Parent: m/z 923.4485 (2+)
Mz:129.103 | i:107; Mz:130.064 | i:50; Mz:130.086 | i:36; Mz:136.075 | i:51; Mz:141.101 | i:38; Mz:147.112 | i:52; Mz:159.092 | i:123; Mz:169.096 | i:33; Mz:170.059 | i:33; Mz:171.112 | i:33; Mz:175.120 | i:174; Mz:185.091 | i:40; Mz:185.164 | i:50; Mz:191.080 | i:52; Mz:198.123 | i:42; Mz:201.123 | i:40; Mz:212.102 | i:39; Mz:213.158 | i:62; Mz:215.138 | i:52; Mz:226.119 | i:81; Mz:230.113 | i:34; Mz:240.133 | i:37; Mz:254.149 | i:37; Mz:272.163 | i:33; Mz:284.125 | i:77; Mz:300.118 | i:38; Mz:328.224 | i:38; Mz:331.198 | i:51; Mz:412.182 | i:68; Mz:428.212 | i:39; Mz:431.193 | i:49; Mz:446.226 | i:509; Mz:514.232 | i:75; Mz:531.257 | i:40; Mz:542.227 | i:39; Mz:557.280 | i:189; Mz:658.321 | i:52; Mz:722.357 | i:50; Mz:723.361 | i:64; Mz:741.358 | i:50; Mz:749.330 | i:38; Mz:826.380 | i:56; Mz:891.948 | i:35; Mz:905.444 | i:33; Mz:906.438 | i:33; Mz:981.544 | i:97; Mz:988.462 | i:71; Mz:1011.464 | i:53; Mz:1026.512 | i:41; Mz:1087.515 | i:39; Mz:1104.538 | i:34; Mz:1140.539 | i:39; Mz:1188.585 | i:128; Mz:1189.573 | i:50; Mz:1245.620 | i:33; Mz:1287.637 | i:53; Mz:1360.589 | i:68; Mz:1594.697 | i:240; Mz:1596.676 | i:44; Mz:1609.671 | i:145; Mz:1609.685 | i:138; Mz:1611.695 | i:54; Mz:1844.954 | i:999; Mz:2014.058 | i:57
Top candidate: APAD(cam)FVTVDADQIPSDK
Conf.: tentative
Also possible: (cam)-APADFVTVDADQIPSDK (speculative)
Too few site-determining ions to place the modification firmly.
From protein: Phosphoglycerate kinase (pgk, A0ABY3ZB14); Organism: Streptomyces rimosus
Matched peaks (top candidate): y1-18 at 129.103, y1-17 at 130.086, a2 at 141.101, y1 at 147.112, b2 at 169.096, b3 at 240.133, PSD internal at 300.118, b4 at 412.182, y4-18 at 428.212, y4 at 446.226, b6 at 658.321, b7-18 at 741.358, y9 at 988.462, y10 at 1087.515, y11 at 1188.585, y12 at 1287.637

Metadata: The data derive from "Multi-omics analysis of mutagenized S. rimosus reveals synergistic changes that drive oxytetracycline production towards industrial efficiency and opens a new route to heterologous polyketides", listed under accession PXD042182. The sample is from Streptomyces rimosus subsp. rimosus. The sample: material: cells. Cleaved with trypsin. Run on Q Exactive HF. The software merged each recognised isotope cluster into one peak at charge 1.